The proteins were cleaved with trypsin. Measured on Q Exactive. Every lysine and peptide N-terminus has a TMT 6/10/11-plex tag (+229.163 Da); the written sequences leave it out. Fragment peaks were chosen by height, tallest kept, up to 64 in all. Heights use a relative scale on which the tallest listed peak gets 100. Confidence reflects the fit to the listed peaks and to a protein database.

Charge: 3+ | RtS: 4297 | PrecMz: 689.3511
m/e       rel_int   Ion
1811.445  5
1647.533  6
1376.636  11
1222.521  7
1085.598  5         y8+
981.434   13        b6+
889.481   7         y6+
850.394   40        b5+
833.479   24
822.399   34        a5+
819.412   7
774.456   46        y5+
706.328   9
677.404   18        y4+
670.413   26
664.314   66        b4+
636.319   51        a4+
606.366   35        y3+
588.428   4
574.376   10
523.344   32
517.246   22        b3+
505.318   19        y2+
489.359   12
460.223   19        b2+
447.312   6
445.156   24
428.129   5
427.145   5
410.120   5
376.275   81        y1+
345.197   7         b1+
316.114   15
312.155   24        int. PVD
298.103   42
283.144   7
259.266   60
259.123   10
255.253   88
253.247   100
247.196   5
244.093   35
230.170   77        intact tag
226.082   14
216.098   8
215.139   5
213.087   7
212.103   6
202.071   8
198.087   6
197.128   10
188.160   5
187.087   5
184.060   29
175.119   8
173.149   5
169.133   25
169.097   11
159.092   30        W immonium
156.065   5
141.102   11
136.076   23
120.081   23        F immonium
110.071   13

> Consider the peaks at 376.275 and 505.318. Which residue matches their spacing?
The two peaks differ by 129.043; this matches glutamate (E), residue mass 129.043.

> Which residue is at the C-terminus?
K, that is, lysine.

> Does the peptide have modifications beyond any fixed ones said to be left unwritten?
Nope.

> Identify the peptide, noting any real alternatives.
DDGFWMPVDPATEK
Match probability: 99%

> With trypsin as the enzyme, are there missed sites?
No site was missed.

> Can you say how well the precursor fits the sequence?
Referenced to the computed m/z of 689.3484, the error is +4.0 ppm.